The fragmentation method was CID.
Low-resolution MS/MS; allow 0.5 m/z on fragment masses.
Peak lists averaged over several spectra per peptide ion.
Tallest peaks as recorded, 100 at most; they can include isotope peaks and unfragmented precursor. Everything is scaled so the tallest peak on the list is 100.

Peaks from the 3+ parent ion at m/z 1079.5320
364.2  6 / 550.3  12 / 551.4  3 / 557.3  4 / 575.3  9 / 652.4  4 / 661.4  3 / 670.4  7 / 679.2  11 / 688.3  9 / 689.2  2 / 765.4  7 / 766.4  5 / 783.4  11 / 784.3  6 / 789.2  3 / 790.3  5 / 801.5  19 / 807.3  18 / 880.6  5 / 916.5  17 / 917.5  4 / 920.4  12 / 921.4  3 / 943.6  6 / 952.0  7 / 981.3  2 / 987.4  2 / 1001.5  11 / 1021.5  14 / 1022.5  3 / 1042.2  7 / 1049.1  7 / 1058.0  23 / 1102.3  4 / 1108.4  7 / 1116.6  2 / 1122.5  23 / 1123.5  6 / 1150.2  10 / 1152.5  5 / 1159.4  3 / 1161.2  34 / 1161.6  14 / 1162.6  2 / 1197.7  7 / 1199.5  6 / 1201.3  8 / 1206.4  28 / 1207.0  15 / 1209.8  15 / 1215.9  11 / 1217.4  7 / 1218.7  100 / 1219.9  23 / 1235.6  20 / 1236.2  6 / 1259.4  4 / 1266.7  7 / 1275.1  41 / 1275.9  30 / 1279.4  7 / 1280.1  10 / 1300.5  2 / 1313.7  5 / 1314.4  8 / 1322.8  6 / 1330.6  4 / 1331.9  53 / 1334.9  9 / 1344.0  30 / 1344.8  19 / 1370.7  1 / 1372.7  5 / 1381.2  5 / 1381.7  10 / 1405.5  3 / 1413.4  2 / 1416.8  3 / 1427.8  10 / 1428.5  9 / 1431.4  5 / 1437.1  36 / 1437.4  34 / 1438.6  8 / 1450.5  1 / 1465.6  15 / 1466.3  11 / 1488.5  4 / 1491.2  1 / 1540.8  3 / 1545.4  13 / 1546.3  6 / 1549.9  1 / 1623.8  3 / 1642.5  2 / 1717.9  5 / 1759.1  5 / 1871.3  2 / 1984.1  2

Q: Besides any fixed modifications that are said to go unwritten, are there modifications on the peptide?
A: Yes. To report: oxidation on M12 and carbamidomethylation on C30.

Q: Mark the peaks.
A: 364.2 y3 +GC[+57.0215]K, 550.3 y4 +W, 679.2 y5 +E, 807.3 y6 +Q, 920.4 y7 +L, 1021.5 y8 +T, 1122.5 y9 +T, 1235.6 y10 +I, 1161.2 y22++, 1218.7 y23++ +D, 1275.1 y24++ +L, 1331.9 y25++ +I, 1381.2 y26++ +V, 1416.8 y27++ +A, 575.3 b6, 688.3 b7 +I, 801.5 b8 +L, 916.5 b9 +D, 1330.6 b13, 1717.9 b18, 952.0 b20++ +NA, 1001.5 b21++ +V, 1058.0 b22++ +I, 1215.9 b25++ +TTL, 1280.1 b26++ +Q, 1344.0 b27++ +E, 1437.1 b28++ +W, 1465.6 b29++ +G, 790.3 y6-NH3, 1209.8 y23-H2O++, 1322.8 y25-H2O++, 670.4 b7-H2O, 783.4 b8-H2O, 1049.1 b22-H2O++, 1150.2 b24-H2O++, 1428.5 b28-H2O++, 551.4 y4 13C, 689.2 b7 13C, 784.3 b8-H2O 13C, 917.5 b9 13C, 921.4 y7 13C, 1022.5 y8 13C, 1123.5 y9 13C

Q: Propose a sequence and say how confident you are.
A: STDTAVILDPVM[+15.9949]ATGGTANAVITTLQEWGC[+57.0215]K
Probability: 99%

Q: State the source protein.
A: Putative uracil phosphoribosyltransferase urg2 (urg2, Q9US43), residues 118 to 148.